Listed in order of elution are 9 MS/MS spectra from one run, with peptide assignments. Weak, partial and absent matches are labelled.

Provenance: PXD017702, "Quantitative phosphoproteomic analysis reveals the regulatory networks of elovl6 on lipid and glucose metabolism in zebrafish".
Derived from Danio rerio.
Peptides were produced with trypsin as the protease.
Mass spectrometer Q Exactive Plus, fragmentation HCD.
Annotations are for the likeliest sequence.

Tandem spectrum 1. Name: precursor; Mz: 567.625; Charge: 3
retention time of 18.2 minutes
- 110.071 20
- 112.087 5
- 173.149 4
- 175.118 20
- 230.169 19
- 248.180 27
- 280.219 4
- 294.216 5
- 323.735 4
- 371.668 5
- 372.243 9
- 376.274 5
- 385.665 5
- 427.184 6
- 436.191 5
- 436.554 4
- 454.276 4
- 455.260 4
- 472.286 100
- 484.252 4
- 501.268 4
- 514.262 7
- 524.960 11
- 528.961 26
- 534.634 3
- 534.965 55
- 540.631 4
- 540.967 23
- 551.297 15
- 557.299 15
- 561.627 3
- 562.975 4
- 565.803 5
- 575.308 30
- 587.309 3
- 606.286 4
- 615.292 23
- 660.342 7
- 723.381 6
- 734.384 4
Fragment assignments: y4 (472.29), precursor-H3PO4³⁺ (534.97), b7²⁺ (615.29), y1 (175.12), cleaved tag (230.17), b3-H3PO4²⁺ (372.24), immonium R-NH3 (112.09), b1²⁺ (294.22), b7-H2O²⁺ (606.29), y4-H2O (454.28), y4-NH3 (455.26), b5-H2O²⁺ (484.25), y5 (587.31)
Leading candidate: [+229.1629]-K[+229.1629]SS[+79.9663]GSEDPSIR, probability 65%; else [+229.1629]-K[+229.1629]S[+79.9663]SGSEDPSIR, probability 30%; else [+229.1629]-K[+229.1629]SSGS[+79.9663]EDPSIR, probability 5%
Localization is not certain.
Observed mass: 1699.853 Da

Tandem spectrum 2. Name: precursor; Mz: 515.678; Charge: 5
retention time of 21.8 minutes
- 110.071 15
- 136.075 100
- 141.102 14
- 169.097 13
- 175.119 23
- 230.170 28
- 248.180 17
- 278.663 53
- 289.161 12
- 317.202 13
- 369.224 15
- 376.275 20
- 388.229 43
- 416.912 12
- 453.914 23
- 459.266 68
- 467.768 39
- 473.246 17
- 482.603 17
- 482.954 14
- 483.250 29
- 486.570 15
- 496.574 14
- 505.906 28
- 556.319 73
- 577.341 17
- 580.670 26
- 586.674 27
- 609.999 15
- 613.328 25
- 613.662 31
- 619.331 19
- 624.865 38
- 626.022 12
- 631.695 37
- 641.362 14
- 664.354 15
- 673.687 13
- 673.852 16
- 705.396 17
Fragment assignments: immonium Y (136.08), y5 (556.32), y4 (459.27), y5²⁺ (278.66), y3 (388.23), cleaved tag (230.17), y1 (175.12), b13³⁺ (619.33), immonium H (110.07), internal-PA-CO (141.10), internal-PA (169.10), b14³⁺ (673.69), y2 (289.16)
Leading candidate: [+229.1629]-RRS[+79.9663]DTLQVHRPLSYPAVNR, probability 50%; else [+229.1629]-RRSDTLQVHRPLS[+79.9663]YPAVNR, probability 20%; else [+229.1629]-RRSDT[+79.9663]LQVHRPLSYPAVNR, probability 15%
Localization is not certain.
Observed mass: 2573.354 Da

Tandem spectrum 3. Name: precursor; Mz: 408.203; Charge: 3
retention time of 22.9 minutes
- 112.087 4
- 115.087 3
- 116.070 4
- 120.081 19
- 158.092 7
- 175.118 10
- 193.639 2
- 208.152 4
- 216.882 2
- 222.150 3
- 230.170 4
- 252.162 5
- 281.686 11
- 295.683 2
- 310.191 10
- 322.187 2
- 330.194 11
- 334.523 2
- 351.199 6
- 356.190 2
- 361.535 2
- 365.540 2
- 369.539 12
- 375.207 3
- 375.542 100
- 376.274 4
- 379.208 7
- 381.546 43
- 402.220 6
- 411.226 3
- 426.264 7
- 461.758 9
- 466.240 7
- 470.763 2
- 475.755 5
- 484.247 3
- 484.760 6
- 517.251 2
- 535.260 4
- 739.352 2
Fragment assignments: precursor-H3PO4³⁺ (375.54), immonium F (120.08), b4-H3PO4²⁺ (330.19), y1 (175.12), y4 (466.24), y3 (379.21), y1-NH3 (158.09), b2-NH3 (426.26), b6-H3PO4²⁺ (402.22), b7-H3PO4²⁺ (475.76), cleaved tag (230.17), immonium R-NH3 (112.09), y5-H3PO4 (535.26), b2²⁺ (222.15), b1²⁺ (193.64), b3²⁺ (295.68), y2 (322.19), b4-H2O (739.35)
Leading candidate: [+229.1629]-RGFS[+79.9663]SGFR, probability 98%
Bonds covered: 7 of 7
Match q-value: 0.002
Observed mass: 1221.587 Da

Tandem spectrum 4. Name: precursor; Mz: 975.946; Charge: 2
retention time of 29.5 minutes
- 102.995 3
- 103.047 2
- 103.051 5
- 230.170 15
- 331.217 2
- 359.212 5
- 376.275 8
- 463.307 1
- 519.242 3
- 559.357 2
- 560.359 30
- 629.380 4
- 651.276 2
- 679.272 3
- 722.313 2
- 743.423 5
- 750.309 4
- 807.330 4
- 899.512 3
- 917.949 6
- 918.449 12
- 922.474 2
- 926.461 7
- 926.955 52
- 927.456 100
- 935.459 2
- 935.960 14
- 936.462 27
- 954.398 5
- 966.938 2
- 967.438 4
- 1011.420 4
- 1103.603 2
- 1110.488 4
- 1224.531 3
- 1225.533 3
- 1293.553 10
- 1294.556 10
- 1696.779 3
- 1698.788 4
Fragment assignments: precursor-H3PO4²⁺ 13C (927.46), precursor-H3PO4²⁺ (926.96), y3 (560.36), cleaved tag (230.17), b10-H3PO4 13C (1294.56), b10-H3PO4 (1293.55), y1 (376.28), y5-H3PO4 (743.42), b1 (359.21), b6 (954.40), y4-H3PO4 (629.38), b8 (1110.49), b5 (807.33), b4 (750.31), precursor-NH3²⁺ (967.44), b7 (1011.42), b9 13C (1225.53), b9 (1224.53), b3 (679.27), y7-H3PO4 (899.51), b2 (519.24), y9-H3PO4 (1103.60), precursor-H2O²⁺ (966.94), a3 (651.28), a1 (331.22), a4 (722.31), y2 (463.31)
Leading candidate: [+229.1629]-EC[+57.0215]C[+57.0215]AGFGVNS[+79.9663]PSK[+229.1629], probability 99%
Bonds covered: 12 of 12
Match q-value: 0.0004
Observed mass: 1949.877 Da

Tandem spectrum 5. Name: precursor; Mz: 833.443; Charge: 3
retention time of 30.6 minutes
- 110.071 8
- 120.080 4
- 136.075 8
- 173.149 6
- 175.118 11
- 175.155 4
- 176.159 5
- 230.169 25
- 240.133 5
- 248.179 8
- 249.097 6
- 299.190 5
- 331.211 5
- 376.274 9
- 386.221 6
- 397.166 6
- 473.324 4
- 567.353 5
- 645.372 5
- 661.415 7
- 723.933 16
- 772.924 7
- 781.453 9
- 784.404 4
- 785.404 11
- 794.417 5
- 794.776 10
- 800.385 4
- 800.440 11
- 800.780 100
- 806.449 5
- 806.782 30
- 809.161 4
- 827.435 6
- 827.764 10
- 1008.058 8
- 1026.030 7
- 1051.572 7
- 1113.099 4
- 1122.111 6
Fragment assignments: precursor-H3PO4³⁺ (800.78), cleaved tag (230.17), y8²⁺ (723.93), y1 (175.12), precursor-NH3³⁺ (827.76), y9²⁺ (781.45), y13²⁺ (1008.06), y3 (661.42), y14²⁺ (1051.57), b1 (397.17), b2-H3PO4 (386.22), precursor-H2O³⁺ (827.44), y3²⁺ (331.21), y5²⁺ (567.35)
Leading candidate: [+229.1629]-S[+79.9663]SPQLDDAIEK[+229.1629]DK[+229.1629]ER, probability 95%; else [+229.1629]-SS[+79.9663]PQLDDAIEK[+229.1629]DK[+229.1629]ER, probability 5%
Localization is not certain.
Bonds covered: 7 of 14
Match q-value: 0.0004
Observed mass: 2497.307 Da

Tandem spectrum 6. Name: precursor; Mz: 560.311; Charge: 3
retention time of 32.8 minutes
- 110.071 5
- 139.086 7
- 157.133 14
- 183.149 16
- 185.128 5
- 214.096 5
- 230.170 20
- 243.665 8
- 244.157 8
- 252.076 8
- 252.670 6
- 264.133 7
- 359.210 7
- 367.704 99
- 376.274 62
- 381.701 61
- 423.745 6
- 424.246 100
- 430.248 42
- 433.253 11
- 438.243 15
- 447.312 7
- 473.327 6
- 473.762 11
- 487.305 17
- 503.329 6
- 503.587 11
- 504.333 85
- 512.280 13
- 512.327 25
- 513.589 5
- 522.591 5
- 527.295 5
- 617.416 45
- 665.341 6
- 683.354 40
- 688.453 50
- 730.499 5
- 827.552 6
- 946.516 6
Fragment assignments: y2 (504.33), y1 (376.27), y4 (688.45), y3 (617.42), b2 (430.25), b5-H3PO4 (683.35), cleaved tag (230.17), y2-NH3 (487.31), internal-IA-CO (157.13), y2-NH3²⁺ (244.16), b1 (359.21), y2²⁺ (252.67), internal-IA (185.13)
Leading candidate: [+229.1629]-EAPSS[+79.9663]PIAIQK[+229.1629], probability 80%; else [+229.1629]-EAPS[+79.9663]SPIAIQK[+229.1629], probability 20%
Localization is not certain.
Observed mass: 1677.911 Da

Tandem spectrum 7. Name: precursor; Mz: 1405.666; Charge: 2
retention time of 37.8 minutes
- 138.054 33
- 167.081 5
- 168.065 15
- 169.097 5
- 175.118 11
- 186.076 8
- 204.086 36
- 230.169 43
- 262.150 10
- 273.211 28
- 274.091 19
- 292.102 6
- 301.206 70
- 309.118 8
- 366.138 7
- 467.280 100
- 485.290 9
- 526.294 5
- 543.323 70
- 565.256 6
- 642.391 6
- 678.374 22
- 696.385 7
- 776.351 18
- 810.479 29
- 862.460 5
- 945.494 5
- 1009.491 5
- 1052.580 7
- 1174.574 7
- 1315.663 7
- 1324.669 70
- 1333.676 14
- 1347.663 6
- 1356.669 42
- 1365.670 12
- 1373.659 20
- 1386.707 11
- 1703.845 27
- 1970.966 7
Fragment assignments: b3-H3PO4 (467.28), b1 (301.21), y5 (543.32), cleaved tag (230.17), precursor-H3PO4²⁺ (1356.67), y8 (810.48), a1 (273.21), y19 (1703.85), b5-H3PO4 (678.37), precursor-CH4SO²⁺ (1373.66), b5 (776.35), y1 (175.12), y16 (1386.71), y2 (262.15), y12 (1052.58), y22-CH4SO (1970.97), b3 (565.26), y6 (642.39), y5-NH3 (526.29), b8-H3PO4 (1009.49), b7-H3PO4 (862.46), internal-AP (169.10)
Leading candidate: [+229.1629]-APS[+79.9663]PNPSM[+15.9949]PGYGGGYGGGAPAVPAISR, probability 90%
Bonds covered: 11 of 26
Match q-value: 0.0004
Observed mass: 2809.317 Da

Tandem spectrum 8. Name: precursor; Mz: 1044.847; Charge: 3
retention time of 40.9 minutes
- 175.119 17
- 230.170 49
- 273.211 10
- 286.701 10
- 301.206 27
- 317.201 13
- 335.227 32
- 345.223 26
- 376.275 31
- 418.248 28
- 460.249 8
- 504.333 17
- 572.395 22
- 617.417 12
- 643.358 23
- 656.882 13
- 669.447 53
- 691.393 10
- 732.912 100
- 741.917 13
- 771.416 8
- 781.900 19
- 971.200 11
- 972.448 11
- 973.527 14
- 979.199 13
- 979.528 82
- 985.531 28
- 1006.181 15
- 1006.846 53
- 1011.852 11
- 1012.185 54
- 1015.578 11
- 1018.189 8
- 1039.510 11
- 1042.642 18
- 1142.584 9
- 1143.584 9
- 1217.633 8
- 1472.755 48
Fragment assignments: precursor-H3PO4³⁺ (1012.19), cleaved tag (230.17), y14 (1472.76), b2 (418.25), y3 (345.22), b4 (643.36), b11-H3PO4²⁺ (781.90), y1 (175.12), b1 (317.20), b9²⁺ (656.88), y9 (1015.58), b10-H3PO4²⁺ (691.39), y4 (460.25), y11 (1217.63)
Leading candidate: [+229.1629]-STPQPASGK[+229.1629]S[+79.9663]T[+79.9663]PSASDVLLTEDAVR, probability 60%; else [+229.1629]-STPQPAS[+79.9663]GK[+229.1629]ST[+79.9663]PSASDVLLTEDAVR, probability 25%
Localization is not certain.
Observed mass: 3131.519 Da

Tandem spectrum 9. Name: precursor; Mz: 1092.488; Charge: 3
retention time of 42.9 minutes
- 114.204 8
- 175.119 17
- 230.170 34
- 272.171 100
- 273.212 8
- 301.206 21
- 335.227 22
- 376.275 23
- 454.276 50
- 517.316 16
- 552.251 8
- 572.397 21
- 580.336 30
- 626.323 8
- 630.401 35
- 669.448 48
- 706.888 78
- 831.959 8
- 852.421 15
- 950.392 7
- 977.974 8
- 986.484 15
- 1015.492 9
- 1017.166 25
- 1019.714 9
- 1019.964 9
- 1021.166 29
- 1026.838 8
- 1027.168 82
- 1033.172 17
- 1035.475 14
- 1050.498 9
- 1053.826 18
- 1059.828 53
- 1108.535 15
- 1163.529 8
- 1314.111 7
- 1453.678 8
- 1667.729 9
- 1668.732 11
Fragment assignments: y2 (272.17), b11-H3PO4²⁺ (706.89), precursor-H3PO4³⁺ (1059.83), y4-H3PO4 (454.28), b4 (630.40), cleaved tag (230.17), b8²⁺ (580.34), y1 (175.12), b3 (517.32), y8-H3PO4 (852.42), b16-H3PO4²⁺ (986.48), y10-H3PO4 (1108.54), b16²⁺ (1035.48), y15-H3PO4 13C (1668.73), y15-H3PO4 (1667.73), y6-H3PO4 (626.32), b18²⁺ (1163.53), y4 (552.25), y8 (950.39)
Leading candidate: [+229.1629]-STVLPFERPSS[+79.9663]PSEMDQQPEGDIS[+79.9663]PR, probability 85%; else [+229.1629]-STVLPFERPS[+79.9663]SPSEMDQQPEGDIS[+79.9663]PR, probability 5%
Localization is not certain.
Bonds covered: 8 of 25
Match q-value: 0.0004
Observed mass: 3274.442 Da